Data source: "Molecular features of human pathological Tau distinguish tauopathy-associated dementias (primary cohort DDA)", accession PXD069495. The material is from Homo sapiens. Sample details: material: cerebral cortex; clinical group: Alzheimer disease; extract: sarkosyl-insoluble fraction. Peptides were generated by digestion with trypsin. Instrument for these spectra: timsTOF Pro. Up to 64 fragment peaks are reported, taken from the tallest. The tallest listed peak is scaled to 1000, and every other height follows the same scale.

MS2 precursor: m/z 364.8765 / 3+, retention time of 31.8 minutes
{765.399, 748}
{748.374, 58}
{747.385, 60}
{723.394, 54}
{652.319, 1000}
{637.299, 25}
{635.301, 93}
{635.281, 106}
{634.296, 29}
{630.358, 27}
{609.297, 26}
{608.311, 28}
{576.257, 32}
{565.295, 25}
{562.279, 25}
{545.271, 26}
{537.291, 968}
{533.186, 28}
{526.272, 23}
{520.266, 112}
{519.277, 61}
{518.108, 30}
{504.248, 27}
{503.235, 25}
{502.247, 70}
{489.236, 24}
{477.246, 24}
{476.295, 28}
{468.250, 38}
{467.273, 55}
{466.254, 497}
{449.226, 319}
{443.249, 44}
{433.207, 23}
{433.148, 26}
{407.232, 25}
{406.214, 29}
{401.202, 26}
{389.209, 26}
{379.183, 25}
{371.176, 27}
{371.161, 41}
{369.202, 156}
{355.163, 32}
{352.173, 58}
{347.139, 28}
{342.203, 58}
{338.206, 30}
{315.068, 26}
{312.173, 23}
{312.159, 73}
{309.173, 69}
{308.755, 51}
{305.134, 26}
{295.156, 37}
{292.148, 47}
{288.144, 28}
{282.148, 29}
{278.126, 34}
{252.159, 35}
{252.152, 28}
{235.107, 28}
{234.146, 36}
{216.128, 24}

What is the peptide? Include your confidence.
1) ITIIDAPGHR: 0.99

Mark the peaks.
{"y2-NH3": 295.16, "int(IID)": 342.20, "y3-NH3": 352.17, "y3": 369.20, "int(TIID)": 443.25, "y4-NH3": 449.23, "y4": 466.25, "y5-NH3": 520.27, "y5": 537.29, "y6": 652.32, "y7-H2O": 747.39, "y7-NH3": 748.37, "y7": 765.40}

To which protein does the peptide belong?
Elongation factor 1-alpha 2 (EEF1A2, Q05639), residues 87 to 96.